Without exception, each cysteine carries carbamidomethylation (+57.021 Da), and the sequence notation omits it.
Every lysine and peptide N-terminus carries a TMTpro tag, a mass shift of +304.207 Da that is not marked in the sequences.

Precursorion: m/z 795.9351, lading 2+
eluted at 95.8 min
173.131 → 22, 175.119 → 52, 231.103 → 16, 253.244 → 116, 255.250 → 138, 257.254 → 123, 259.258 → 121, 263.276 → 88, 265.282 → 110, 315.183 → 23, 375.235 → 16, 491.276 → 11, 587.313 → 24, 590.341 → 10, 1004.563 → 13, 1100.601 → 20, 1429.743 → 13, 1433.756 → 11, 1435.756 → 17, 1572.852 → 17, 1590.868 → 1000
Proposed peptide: ADVALTEPDSLR
Posterior probability: 0.90
Lower-ranked matches: nothing close
Theoretical neutral mass: 1589.8585 Da
Matched intensity: 58%
Bond coverage: 5 of 11
Neutral mass: 1589.856 Da
Peptide ends: one end was not made by the enzyme
Order taken from the database: A1-D2, A4-E7, P8-D9, S10-L11
Interpreted peaks: {"175.12": "y1", "375.24": "y3", "491.28": "b2", "587.31": "y5", "590.34": "b3", "1004.56": "b7", "1100.60": "y10", "1590.87": "parent"}

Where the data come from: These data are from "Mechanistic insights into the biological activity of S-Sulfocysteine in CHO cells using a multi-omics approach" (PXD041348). Source species: Cricetulus griseus. Proteolysis was carried out with trypsin. Data were collected on timsTOF Pro.